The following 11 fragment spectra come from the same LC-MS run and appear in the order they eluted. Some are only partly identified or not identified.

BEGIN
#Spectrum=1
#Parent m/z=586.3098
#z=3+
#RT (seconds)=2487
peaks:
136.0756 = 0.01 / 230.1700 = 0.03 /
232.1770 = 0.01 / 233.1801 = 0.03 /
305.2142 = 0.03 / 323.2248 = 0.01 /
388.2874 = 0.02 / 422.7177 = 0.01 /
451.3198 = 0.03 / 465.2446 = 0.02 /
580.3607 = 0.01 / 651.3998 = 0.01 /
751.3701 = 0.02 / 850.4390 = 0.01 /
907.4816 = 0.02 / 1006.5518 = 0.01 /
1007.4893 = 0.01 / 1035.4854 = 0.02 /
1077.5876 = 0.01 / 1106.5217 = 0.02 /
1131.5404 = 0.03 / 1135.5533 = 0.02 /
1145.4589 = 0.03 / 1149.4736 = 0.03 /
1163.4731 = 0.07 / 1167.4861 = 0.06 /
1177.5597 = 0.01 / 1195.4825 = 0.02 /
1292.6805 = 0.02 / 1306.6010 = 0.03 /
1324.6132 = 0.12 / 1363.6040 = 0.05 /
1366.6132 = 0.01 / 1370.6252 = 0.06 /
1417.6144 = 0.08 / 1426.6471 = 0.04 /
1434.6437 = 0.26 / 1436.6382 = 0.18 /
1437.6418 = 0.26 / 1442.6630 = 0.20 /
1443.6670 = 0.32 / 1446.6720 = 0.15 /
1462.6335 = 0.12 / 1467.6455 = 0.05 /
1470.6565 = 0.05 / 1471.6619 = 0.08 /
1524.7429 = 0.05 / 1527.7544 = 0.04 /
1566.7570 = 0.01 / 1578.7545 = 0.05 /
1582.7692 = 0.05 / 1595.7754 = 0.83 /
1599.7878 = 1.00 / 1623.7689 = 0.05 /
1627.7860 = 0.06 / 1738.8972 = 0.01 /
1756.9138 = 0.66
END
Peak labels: no assignments
Putative peptide: no reliable match

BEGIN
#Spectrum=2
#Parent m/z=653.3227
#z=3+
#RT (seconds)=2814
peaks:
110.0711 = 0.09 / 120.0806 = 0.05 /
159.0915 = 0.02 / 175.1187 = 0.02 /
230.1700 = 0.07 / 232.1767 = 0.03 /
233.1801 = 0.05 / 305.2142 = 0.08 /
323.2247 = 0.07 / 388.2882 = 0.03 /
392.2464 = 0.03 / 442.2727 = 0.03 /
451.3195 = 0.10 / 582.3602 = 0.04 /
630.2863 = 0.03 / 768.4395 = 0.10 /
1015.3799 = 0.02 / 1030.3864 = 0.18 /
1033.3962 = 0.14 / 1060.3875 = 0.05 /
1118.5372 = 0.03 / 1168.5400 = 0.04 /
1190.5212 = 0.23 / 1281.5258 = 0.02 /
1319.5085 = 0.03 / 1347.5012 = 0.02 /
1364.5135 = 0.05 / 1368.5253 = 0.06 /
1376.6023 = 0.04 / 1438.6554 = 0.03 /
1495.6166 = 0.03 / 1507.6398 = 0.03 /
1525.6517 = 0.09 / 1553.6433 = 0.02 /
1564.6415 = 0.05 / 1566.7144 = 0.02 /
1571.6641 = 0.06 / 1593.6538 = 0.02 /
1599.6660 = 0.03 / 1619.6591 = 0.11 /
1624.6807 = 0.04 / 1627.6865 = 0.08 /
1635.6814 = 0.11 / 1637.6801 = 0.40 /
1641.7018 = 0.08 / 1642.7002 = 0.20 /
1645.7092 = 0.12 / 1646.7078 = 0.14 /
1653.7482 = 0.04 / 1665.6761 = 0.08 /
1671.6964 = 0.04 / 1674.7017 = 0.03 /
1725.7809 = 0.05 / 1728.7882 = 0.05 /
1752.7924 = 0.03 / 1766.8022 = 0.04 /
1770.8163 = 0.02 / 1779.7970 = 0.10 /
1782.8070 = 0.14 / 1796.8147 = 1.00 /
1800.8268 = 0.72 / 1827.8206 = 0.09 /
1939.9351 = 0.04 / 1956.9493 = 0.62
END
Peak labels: 451.3195 y1, 582.3602 y2, 768.4395 y3, 1438.6554 y10, 1566.7144 y11, 392.2464 b1, 1190.5212 b9, 1376.6023 b10, 1507.6398 b11, 159.0915 immonium W, 305.2142 intact tag
Putative peptide: (tmtpro)-SQGSTSNSDWMK(tmtpro) with a sodium ion in place of a proton (+21.982 Da); the site is not settled
Estimated confidence: 0.40
Close rivals: something unlisted (0.60)

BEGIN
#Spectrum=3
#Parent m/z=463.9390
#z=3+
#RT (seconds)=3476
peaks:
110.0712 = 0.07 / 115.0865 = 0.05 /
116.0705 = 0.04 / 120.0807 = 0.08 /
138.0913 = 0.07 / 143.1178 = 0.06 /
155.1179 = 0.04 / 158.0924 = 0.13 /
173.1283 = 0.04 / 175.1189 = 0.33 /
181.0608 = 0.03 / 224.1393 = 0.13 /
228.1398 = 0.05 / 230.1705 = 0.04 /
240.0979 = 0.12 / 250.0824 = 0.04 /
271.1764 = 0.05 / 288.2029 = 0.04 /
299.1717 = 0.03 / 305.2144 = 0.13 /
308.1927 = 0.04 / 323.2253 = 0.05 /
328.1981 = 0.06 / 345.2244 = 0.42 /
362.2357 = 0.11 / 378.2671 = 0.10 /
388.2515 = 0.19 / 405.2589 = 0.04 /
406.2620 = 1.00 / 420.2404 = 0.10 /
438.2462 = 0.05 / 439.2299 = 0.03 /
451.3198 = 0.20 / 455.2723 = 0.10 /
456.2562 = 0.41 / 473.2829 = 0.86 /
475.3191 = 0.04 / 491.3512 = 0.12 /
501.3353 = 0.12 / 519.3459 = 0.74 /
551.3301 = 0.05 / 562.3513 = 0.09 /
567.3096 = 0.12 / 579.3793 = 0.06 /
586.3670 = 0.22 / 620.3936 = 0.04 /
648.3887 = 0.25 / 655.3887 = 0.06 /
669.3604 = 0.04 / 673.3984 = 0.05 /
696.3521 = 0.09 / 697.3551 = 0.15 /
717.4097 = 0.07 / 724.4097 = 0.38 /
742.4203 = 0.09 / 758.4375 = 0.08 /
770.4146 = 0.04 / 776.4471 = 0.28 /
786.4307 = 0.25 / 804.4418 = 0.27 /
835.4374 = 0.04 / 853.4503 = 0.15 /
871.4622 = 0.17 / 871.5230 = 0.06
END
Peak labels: 175.1189 y1, 288.2029 y2, 345.2244 y3, 473.2829 y4, 586.3670 y5, 673.3984 y6, 742.4203 y7, 871.4622 y8, 406.2620 b1, 519.3459 b2, 648.3887 b3, 717.4097 b4, 804.4418 b5, 158.0924 y1-NH3, 271.1764 y2-NH3, 328.1981 y3-NH3, 455.2723 y4-H2O, 456.2562 y4-NH3, 655.3887 y6-H2O, 724.4097 y7-H2O, 853.4503 y8-H2O, 501.3353 b2-H2O, 786.4307 b5-H2O, 378.2671 a1, 491.3512 a2, 620.3936 a3, 776.4471 a5, 299.1717 int(IQG), 305.2144 intact tag
Putative peptide: (tmtpro)-TLES(-h2o)SIQGLR
Estimated confidence: 0.85
Close rivals: something unlisted (0.15)
Theoretical neutral mass: 1388.7948 Da
Error: +0.3 ppm
Explained intensity: 73%
Species: Rattus norvegicus
Order not fixed by the main ion series: none

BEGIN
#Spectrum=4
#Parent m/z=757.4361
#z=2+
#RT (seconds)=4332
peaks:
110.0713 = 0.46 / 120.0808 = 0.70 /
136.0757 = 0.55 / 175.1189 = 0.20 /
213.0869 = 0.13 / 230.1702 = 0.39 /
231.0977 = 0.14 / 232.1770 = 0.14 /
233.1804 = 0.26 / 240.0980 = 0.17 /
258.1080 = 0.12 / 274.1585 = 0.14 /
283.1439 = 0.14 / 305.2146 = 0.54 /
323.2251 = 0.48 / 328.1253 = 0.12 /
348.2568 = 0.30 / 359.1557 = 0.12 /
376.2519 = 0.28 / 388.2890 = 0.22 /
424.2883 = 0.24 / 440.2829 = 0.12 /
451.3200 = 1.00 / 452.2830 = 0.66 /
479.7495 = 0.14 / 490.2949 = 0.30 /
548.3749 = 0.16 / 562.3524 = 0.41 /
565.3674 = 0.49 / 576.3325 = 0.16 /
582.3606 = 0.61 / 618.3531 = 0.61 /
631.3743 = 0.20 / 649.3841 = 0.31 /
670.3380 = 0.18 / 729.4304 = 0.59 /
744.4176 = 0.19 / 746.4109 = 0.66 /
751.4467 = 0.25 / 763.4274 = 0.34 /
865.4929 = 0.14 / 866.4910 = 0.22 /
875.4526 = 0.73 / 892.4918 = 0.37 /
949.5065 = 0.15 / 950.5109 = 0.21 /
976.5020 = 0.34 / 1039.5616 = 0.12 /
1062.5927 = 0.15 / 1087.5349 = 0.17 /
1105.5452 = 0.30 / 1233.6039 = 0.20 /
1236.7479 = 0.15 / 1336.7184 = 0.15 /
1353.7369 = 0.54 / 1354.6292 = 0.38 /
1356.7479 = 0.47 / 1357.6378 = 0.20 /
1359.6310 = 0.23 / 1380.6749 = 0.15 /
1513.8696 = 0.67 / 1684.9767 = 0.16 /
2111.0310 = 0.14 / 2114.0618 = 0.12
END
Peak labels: 451.3200 y1, 562.3524 y2, 649.3841 y3, 763.4274 y4, 949.5065 y5, 1062.5927 y6, 452.2830 b1, 565.3674 b2, 751.4467 b3, 865.4929 b4, 631.3743 y3-H2O, 424.2883 a1, 1513.8696 precursor, 120.0808 immonium F, 305.2146 intact tag
Putative peptide: (tmtpro)-FIWNSE(-h2o)K(tmtpro)
Estimated confidence: 0.70
Close rivals: (tmtpro)-FIWNS(-h2o)EK(tmtpro) (0.20)
Same sequence; the site is what is uncertain.
Species: Rattus norvegicus

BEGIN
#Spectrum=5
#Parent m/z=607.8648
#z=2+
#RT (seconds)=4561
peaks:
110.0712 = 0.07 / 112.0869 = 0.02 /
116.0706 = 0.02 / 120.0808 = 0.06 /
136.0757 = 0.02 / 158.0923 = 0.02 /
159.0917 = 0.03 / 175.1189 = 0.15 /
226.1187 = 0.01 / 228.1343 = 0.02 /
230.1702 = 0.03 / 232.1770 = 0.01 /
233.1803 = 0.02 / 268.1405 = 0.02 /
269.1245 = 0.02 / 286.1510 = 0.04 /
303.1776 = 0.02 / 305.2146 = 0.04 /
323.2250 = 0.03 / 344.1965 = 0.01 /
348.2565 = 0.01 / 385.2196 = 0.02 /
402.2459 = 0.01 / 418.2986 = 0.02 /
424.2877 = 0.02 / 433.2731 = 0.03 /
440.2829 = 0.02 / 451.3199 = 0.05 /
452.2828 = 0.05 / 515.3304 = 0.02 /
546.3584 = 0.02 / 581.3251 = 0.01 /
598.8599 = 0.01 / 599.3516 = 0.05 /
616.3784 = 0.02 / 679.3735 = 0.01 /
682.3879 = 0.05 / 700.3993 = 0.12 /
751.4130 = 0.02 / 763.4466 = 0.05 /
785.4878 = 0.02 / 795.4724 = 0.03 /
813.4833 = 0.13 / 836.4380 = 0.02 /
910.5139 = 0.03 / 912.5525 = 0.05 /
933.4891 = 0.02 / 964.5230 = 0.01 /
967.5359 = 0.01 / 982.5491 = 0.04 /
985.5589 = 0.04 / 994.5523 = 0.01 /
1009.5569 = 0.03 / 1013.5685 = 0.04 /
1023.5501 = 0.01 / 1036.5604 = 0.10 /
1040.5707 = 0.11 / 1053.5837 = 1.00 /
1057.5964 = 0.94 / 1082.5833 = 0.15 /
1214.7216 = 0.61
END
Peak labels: 175.1189 y1, 303.1776 y2, 402.2459 y3, 515.3304 y4, 616.3784 y5, 763.4466 y6, 452.2828 b1, 599.3516 b2, 700.3993 b3, 813.4833 b4, 912.5525 b5, 158.0923 y1-NH3, 286.1510 y2-NH3, 385.2196 y3-NH3, 682.3879 b3-H2O, 795.4724 b4-H2O, 424.2877 a1, 785.4878 a4, 598.8599 precursor-H2O^2, 1214.7216 precursor, 112.0869 immonium R-NH3, 120.0808 immonium F, 305.2146 intact tag
Putative peptide: (tmtpro)-FFTLVQR
Estimated confidence: 0.99
Theoretical neutral mass: 1213.7144 Da
Error: +0.5 ppm
Explained intensity: 35%
Species: Rattus norvegicus
Order not fixed by the main ion series: none

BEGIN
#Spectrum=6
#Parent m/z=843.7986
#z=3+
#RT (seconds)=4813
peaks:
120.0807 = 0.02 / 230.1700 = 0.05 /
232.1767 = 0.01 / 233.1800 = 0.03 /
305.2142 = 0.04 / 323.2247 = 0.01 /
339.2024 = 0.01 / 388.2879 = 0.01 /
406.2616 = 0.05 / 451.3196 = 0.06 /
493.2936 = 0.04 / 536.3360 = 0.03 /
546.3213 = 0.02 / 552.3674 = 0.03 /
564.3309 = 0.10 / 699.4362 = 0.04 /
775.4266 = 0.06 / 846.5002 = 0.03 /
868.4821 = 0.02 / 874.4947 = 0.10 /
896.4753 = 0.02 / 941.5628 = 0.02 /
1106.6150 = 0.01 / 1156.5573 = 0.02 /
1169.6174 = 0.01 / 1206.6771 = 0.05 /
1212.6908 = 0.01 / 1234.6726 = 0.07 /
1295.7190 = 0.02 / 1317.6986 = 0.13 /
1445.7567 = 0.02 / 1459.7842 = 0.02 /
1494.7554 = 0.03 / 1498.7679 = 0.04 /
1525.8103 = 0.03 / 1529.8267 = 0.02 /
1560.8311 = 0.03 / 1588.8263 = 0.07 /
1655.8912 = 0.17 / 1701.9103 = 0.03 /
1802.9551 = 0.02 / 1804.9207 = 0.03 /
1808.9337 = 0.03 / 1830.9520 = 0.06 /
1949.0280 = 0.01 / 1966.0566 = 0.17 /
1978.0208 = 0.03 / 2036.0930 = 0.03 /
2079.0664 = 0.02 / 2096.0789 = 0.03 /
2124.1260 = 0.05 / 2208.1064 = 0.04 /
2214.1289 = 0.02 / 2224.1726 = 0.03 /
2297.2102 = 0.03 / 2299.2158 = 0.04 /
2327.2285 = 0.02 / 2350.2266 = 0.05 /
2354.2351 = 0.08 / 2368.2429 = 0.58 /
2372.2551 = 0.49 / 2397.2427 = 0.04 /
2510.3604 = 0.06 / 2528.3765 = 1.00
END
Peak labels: 451.3196 y1, 552.3674 y2, 699.4362 y3, 941.5628 y5, 1317.6986 y8, 1445.7567 y9, 1655.8912 y11, 1966.0566 y15, 2124.1260 y17, 406.2616 b1, 493.2936 b2, 564.3309 b3, 775.4266 b6, 874.4947 b7, 1212.6908 b10, 1588.8263 b13, 1701.9103 b14, 1830.9520 b15, 1978.0208 b16, 2079.0664 b17, 1949.0280 y15-NH3, 546.3213 b3-H2O, 536.3360 a3, 846.5002 a7, 1560.8311 a13, 1802.9551 a15, 339.2024 int(PLQ), 120.0807 immonium F, 305.2142 intact tag
Putative peptide: (tmtpro)-TSAPGGVPLQPQELEFTK(tmtpro) + a sodium ion in place of a proton (+21.982 Da) (site open)
Estimated confidence: 0.90
Species: Rattus norvegicus

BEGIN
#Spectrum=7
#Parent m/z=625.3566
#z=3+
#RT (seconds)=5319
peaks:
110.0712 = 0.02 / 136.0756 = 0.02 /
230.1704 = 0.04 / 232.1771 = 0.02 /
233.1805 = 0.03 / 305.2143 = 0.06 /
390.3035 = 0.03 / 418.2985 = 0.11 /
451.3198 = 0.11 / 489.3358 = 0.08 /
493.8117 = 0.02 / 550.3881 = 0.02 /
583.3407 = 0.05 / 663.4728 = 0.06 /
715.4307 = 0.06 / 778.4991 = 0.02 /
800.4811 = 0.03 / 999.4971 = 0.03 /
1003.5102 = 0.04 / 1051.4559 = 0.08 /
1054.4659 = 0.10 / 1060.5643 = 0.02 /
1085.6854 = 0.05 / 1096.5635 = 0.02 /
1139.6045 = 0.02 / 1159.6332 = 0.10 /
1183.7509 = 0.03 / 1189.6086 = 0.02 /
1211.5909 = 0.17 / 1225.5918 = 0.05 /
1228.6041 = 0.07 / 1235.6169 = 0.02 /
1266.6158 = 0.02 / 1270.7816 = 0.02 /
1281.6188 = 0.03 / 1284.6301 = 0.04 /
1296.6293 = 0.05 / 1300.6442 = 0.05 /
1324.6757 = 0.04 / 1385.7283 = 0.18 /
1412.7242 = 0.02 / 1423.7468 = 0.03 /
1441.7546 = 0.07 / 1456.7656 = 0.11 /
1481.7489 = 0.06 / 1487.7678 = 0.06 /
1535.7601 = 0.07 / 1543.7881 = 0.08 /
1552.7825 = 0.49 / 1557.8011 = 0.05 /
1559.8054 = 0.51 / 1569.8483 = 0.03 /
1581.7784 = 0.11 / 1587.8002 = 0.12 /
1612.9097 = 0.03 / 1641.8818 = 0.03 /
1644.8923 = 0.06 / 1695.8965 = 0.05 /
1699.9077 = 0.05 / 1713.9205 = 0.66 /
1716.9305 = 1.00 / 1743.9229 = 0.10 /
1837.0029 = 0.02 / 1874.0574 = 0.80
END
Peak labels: 451.3198 y1, 550.3881 y2, 663.4728 y3, 778.4991 y4, 1060.5643 y6, 1159.6332 y7, 1385.7283 y9, 1456.7656 y10, 418.2985 b1, 489.3358 b2, 715.4307 b4, 1096.5635 b7, 1211.5909 b8, 1324.6757 b9, 1423.7468 b10, 390.3035 a1, 1874.0574 precursor, 305.2143 intact tag
Putative peptide: (tmtpro)-LAPEVMEDLVK(tmtpro) with a sodium ion in place of a proton (+21.982 Da) (unlocalised)
Estimated confidence: 0.90
Species: Rattus norvegicus

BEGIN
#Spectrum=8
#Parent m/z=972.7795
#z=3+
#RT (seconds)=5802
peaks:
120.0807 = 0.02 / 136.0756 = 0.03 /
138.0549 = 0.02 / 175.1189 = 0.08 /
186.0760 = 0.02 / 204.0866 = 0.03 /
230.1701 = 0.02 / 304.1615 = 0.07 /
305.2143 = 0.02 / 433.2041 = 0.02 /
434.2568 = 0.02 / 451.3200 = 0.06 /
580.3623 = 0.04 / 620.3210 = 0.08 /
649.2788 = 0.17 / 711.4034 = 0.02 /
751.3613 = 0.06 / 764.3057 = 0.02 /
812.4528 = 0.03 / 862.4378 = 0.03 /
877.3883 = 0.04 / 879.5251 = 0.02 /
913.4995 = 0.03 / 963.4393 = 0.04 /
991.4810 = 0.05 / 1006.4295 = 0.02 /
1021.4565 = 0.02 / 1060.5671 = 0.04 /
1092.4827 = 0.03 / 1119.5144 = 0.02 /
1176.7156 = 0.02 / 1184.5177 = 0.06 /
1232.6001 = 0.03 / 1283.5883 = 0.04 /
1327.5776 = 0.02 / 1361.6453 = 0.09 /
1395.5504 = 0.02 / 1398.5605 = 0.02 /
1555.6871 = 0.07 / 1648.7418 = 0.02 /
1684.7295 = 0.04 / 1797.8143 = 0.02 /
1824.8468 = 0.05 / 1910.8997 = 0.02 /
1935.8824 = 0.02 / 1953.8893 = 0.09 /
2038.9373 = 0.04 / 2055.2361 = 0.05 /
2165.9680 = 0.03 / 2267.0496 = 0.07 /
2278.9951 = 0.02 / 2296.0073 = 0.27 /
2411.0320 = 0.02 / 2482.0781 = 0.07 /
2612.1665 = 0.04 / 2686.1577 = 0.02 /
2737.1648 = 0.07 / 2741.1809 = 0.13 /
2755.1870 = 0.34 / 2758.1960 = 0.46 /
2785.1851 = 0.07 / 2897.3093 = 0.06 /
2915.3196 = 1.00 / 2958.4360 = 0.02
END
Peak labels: 175.1189 y1, 304.1615 y2, 433.2041 y3, 649.2788 y5, 764.3057 y6, 877.3883 y7, 1006.4295 y8, 1119.5144 y9, 1232.6001 y10, 1361.6453 y11, 1824.8468 y15, 1953.8893 y16, 2165.9680 y18, 434.2568 b1, 620.3210 b3, 751.3613 b4, 963.4393 b6, 1092.4827 b7, 1555.6871 b11, 1684.7295 b12, 1797.8143 b13, 1910.8997 b14, 1935.8824 y16-H2O, 2278.9951 y19-H2O, 305.2143 intact tag
Putative peptide: (tmtpro)-EADMPDEVNIDELLELDSEEER and a sodium ion in place of a proton (+21.982 Da), position not fixed by the fragments
Estimated confidence: 0.90
Species: Rattus norvegicus

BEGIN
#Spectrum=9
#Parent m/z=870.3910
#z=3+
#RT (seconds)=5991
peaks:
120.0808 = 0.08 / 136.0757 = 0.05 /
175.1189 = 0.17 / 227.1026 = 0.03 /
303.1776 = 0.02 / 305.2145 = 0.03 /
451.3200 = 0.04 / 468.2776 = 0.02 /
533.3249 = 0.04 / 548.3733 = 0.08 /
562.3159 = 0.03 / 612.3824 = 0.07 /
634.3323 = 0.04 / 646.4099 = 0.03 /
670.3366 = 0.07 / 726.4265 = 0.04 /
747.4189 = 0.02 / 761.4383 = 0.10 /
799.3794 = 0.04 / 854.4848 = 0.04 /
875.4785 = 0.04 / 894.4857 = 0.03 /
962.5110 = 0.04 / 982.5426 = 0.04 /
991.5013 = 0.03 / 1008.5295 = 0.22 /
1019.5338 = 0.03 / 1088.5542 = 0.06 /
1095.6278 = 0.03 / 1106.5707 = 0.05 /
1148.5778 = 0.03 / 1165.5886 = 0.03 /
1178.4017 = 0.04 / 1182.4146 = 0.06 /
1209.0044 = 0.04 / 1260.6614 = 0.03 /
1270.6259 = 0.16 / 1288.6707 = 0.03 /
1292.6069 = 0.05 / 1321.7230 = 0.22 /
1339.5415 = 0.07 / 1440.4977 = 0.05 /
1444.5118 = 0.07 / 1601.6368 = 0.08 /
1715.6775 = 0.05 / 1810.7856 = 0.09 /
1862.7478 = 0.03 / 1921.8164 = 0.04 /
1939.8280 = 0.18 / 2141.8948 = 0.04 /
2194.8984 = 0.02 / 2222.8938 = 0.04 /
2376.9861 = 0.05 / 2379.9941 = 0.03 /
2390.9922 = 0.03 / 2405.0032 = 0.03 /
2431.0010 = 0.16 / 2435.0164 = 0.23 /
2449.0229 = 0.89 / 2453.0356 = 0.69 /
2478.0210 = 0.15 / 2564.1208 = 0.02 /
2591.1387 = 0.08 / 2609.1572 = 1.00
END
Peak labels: 175.1189 y1, 634.3323 y5, 747.4189 y6, 894.4857 y7, 1008.5295 y8, 1270.6259 y10, 1810.7856 y15, 1939.8280 y16, 2141.8948 y18, 468.2776 b1, 670.3366 b3, 799.3794 b4, 1339.5415 b9, 1601.6368 b11, 1715.6775 b12, 1862.7478 b13, 2222.8938 b16, 991.5013 y8-NH3, 1921.8164 y16-H2O, 2194.8984 a16, 2609.1572 precursor, 120.0808 immonium F, 136.0757 immonium Y, 305.2145 intact tag
Putative peptide: (tmtpro)-YSDETGNMDFDNFISC(cam)LVR and a sodium ion in place of a proton (+21.982 Da), position not fixed by the fragments
Estimated confidence: 0.90

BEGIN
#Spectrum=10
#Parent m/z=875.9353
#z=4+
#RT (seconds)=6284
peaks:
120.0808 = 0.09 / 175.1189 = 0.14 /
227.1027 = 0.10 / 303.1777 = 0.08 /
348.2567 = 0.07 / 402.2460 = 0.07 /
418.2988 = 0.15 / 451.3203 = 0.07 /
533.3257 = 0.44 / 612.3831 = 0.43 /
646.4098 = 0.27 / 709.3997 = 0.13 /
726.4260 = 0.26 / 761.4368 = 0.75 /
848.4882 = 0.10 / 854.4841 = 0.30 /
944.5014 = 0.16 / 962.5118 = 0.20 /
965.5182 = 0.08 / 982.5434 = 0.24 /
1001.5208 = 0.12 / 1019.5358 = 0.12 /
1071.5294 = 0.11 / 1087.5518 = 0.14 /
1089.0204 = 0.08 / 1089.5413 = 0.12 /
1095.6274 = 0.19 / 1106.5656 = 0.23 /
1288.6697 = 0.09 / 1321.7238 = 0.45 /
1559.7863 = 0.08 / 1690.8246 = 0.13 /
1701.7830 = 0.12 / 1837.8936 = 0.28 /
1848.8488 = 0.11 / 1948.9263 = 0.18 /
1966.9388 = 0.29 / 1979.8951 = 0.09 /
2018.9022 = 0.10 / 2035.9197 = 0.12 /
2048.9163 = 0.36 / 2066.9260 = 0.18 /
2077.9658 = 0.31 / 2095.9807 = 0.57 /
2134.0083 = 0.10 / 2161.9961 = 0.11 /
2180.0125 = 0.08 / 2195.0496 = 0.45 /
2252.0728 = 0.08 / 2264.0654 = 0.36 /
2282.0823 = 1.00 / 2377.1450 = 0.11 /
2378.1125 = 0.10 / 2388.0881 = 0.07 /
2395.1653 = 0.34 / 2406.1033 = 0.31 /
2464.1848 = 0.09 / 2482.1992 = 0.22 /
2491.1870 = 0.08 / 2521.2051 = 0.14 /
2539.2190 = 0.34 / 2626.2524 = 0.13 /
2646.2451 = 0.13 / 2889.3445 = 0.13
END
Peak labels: 175.1189 y1, 303.1777 y2, 402.2460 y3, 612.3831 y5, 726.4260 y6, 854.4841 y7, 982.5434 y8, 1095.6274 y9, 1321.7238 y11, 1966.9388 y16, 2095.9807 y17, 2195.0496 y18, 2282.0823 y19, 2395.1653 y20, 2482.1992 y21, 2539.2190 y22, 2626.2524 y23, 418.2988 b1, 533.3257 b2, 646.4098 b3, 761.4368 b4, 962.5118 b6, 1019.5358 b7, 1106.5656 b8, 1701.7830 b13, 1848.8488 b14, 1979.8951 b15, 2066.9260 b16, 2180.0125 b17, 2406.1033 b19, 2889.3445 b23, 709.3997 y6-NH3, 965.5182 y8-NH3, 1948.9263 y16-H2O, 2077.9658 y17-H2O, 1089.0204 y18-H2O^2, 2264.0654 y19-H2O, 2377.1450 y20-H2O, 2464.1848 y21-H2O, 2521.2051 y22-H2O, 944.5014 b6-H2O, 1001.5208 b7-H2O, 1089.5413 b8-NH3, 1288.6697 b10-H2O, 2048.9163 b16-H2O, 2161.9961 b17-H2O, 2388.0881 b19-H2O, 2378.1125 a19, 227.1027 int(PE), 120.0808 immonium F
Putative peptide: (tmtpro)-LDLDNSGSLSVEEFMSLPELQQNPLVQR with a calcium ion in place of two protons (+37.947 Da) (unlocalised)
Estimated confidence: 0.90
Species: Rattus norvegicus

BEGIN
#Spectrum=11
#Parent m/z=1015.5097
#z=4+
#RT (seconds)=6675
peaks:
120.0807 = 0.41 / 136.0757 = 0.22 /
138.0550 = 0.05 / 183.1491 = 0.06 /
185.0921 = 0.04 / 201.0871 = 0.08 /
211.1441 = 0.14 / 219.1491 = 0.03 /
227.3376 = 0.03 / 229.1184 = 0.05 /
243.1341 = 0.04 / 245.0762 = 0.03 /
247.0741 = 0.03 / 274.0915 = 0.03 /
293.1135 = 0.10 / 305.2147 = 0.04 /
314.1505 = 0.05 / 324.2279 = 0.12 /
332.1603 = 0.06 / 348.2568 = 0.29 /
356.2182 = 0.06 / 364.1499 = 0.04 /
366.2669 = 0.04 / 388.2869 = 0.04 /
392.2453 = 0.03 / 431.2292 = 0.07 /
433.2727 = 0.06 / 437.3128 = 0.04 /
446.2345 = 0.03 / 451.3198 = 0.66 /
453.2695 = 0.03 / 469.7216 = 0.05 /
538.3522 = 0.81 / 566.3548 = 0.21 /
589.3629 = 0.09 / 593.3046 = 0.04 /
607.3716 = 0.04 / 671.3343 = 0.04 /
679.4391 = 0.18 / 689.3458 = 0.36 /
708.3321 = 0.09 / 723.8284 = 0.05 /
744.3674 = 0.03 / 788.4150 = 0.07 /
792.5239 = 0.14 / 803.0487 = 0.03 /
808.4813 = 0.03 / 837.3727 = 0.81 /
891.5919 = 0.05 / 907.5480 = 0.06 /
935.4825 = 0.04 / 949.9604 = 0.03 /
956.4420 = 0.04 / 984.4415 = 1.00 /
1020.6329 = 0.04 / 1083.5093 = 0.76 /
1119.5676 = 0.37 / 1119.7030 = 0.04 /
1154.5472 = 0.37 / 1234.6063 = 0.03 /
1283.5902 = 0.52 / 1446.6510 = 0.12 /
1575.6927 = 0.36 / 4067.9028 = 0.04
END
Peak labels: 451.3198 y1, 538.3522 y2, 689.3458 y3, 788.4150 y4, 935.4825 y5, 1119.5676 y7, 433.2727 b1, 593.3046 b2, 708.3321 b3, 837.3727 b4, 984.4415 b5, 1083.5093 b6, 1154.5472 b7, 1283.5902 b8, 1446.6510 b9, 1575.6927 b10, 671.3343 y3-H2O, 956.4420 a5, 183.1491 int(PL-CO), 185.0921 int(PS), 201.0871 int(AE), 211.1441 int(PL), 229.1184 int(VE), 243.1341 int(LE), 245.0762 int(DE), 247.0741 int(MD), 293.1135 int(EY), 314.1505 int(PSF-H2O), 324.2279 int(PLL), 332.1603 int(PSF), 356.2182 int(LLE), 364.1499 int(AEY), 431.2292 int(PSFV), 437.3128 int(PLLL), 453.2695 int(EPLL), 566.3548 int(PLLLE), 679.4391 int(PLLLEI), 120.0807 immonium F, 136.0757 immonium Y, 305.2147 intact tag
Putative peptide: (tmtpro)-QC(cam)DEFVAEYEPLLLEILVEVMDPSFVC(triox)SK(tmtpro)
Estimated confidence: 0.90
Theoretical neutral mass: 4058.0111 Da
Error: -0.4 ppm
Explained intensity: 87%
Species: Rattus norvegicus
Order not fixed by the main ion series: P11-D22, P23-S24

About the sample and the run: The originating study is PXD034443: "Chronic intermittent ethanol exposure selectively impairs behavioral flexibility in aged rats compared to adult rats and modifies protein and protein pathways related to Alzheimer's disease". Organism(s): Rattus norvegicus. Young adult (8 weeks) and aged (70 weeks) rats received ethanol or water by gavage every other day ten times, then were tested for spatial memory and behavioral flexibility. Hippocampal proteomes and phosphoproteomes were compared between ethanol- and water-treated rats within each age group using TMTpro multiplexing, with one plex per age group fractionated into many runs. Sample details: material: hippocampus; time: aged (70 weeks old at start); tmt mix: ethanol gavage and water gavage rats; fraction: 1. The proteins were cleaved with trypsin. Spectrometer: Q Exactive HF.